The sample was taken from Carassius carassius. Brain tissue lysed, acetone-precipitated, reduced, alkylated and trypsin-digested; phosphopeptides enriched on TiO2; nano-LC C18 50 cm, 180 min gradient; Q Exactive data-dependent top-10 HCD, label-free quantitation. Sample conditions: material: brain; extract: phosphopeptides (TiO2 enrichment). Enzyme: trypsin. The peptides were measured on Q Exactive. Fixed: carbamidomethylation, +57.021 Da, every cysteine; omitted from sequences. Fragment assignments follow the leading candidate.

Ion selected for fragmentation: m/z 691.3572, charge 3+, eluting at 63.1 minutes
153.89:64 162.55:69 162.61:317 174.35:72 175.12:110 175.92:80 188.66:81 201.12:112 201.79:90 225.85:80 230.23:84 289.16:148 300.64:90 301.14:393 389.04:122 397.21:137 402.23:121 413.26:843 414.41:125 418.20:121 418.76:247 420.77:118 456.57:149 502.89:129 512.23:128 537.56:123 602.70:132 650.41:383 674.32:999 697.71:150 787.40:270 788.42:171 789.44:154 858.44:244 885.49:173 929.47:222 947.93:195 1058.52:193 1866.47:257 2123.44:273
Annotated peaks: y1 +R = 175.12, y2 +N = 289.16, y3 +E = 418.20, y5 +QQ = 674.32, y6 +I = 787.40, y7 +A = 858.44, y8 +A = 929.47, y9 +E = 1058.52, b8 = 885.49
Match: TKLEATLQEEAAIQQENR (0.99)
PTMs: none
Calculated monoisotopic mass: 2071.0546 Da
Error: -2.3 ppm
Matched intensity: 31%
Measured neutral mass: 2071.050 Da
Residues whose order the peaks leave open: T1-Q8